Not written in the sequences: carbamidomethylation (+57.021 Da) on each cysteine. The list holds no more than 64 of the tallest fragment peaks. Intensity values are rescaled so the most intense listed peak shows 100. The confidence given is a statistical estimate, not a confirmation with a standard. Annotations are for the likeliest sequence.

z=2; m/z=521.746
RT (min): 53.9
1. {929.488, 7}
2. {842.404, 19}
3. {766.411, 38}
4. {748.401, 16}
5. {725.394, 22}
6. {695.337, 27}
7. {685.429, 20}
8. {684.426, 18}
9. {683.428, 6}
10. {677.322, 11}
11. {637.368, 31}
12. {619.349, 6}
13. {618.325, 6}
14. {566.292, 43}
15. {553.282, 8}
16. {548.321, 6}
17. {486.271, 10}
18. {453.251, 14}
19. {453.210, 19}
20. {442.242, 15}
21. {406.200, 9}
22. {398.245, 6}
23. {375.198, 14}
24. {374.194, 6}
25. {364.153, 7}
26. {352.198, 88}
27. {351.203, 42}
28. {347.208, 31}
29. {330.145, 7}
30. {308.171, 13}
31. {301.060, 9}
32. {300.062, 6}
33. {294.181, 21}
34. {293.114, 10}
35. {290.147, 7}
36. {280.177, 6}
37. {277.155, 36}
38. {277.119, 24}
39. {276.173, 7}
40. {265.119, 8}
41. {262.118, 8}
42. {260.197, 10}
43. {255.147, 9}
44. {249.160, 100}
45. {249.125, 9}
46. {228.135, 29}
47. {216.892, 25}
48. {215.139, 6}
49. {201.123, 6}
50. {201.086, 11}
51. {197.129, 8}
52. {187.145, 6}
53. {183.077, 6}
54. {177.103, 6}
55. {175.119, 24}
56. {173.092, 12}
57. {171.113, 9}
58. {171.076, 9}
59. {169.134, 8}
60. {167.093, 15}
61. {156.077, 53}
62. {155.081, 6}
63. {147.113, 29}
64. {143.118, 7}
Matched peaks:
- 175.119: y1 +R
- 290.147: y2 +D
- 453.210: y3 +Y
- 566.292: y4 +L
- 695.337: y5 +E
- 842.404: y6 +F
- 201.086: b2 +EA
- 677.322: y5-18
- 183.077: b2-18
- 330.145: b3-18
- 173.092: a2
What it could be:
1. EAFELYDR - near certain, 99%
Monoisotopic mass: 1041.4767 Da; Explained intensity: 17%; Backbone bonds with an ion: 6 of 7; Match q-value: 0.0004; Source protein: Myosin light chain 6B (MYL6B, Q148H2); Location: 74-81; Species: Bos taurus; Neutral mass: 1041.477 Da

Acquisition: Sample source (organism): Bos taurus. Proteins were digested with trypsin. Mass spectrometer: Q Exactive. Fragmentation method: HCD.